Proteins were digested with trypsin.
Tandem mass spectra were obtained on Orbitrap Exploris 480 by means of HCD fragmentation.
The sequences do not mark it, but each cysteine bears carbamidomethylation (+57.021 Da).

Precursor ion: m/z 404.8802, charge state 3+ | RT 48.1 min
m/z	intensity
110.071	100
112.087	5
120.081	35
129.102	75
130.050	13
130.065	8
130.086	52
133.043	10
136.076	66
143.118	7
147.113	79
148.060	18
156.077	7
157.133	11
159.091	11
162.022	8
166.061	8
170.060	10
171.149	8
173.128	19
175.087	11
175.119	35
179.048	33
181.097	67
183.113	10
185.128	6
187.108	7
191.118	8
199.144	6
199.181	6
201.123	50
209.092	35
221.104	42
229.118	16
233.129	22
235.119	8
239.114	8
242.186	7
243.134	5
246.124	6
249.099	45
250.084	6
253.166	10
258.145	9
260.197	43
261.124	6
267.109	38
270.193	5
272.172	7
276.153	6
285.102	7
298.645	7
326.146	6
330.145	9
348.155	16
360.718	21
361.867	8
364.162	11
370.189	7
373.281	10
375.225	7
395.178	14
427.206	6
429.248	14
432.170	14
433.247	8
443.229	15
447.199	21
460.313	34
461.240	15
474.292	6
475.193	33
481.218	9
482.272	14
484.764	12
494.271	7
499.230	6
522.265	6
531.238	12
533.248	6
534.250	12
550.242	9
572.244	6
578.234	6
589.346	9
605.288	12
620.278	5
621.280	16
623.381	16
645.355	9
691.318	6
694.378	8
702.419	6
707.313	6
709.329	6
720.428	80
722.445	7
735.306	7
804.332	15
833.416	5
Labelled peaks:
- 147.113: y1 +K
- 260.197: y2 +L
- 373.281: y3 +I
- 460.313: y4 +S
- 623.381: y5 +Y
- 720.428: y6 +P
- 360.718: y6(2+)
- 429.248: y7(2+) +H
- 361.867: y9(3+) +PE
- 129.102: y1-18
- 130.086: y1-17
- 242.186: y2-18
- 702.419: y6-18
- 484.764: y8-18(2+)
- 209.092: b2-18
- 475.193: b4-18
- 572.244: b5-18
- 735.306: b6-18
- 330.145: int. PYS-18
- 348.155: int. PYS
- 364.162: int. PEH
- 461.240: int. PYSI
- 110.071: Imm-H
- 136.076: Imm-Y
Candidate: EPEHPYSILK
ID confidence: near certain
Formula: C56H85N13O17; Theoretical neutral mass: 1211.6186 Da; Cleavages seen: 8 of 9; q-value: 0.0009; Measured neutral mass: 1211.619 Da